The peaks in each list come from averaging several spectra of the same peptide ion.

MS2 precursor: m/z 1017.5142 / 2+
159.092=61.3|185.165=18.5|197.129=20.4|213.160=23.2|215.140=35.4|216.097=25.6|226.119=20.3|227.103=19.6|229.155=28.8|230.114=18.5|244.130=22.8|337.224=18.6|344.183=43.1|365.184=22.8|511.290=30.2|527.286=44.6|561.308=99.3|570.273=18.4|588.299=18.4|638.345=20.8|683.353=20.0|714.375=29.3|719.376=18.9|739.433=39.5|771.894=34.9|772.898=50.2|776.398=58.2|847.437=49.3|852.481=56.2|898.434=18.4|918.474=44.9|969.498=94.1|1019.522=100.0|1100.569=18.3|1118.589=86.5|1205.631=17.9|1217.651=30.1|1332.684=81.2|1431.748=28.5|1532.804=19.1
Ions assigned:
365.184	y3 +MSK
561.308	y5 +PV
719.376	y7 +GT
776.398	y8 +G
847.437	y9 +A
918.474	y10 +A
1019.522	y11 +T
1118.589	y12 +V
1217.651	y13 +V
1332.684	y14 +D
1431.748	y15 +V
1532.804	y16 +T
1100.569	y12-H2O
898.434	b8-H2O
197.129	int. PV
216.097	int. GGT
226.119	int. TAA-H2O
244.130	int. TAA
159.092	Imm-W
Potential peptides: {"LSWN(deam)TVDVVTAAGGTPVMSK": "99%"}
PTMs: deamidation on N4
Molecular formula: C89H144N22O30S
From protein: Phosphomannomutase (manB, P24175)
Order not fixed by the main ion series: L1-N4, G14-T15, P16-V17, M18-K20

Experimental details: Biological source: Escherichia coli. The technique used to fragment the peptides was HCD.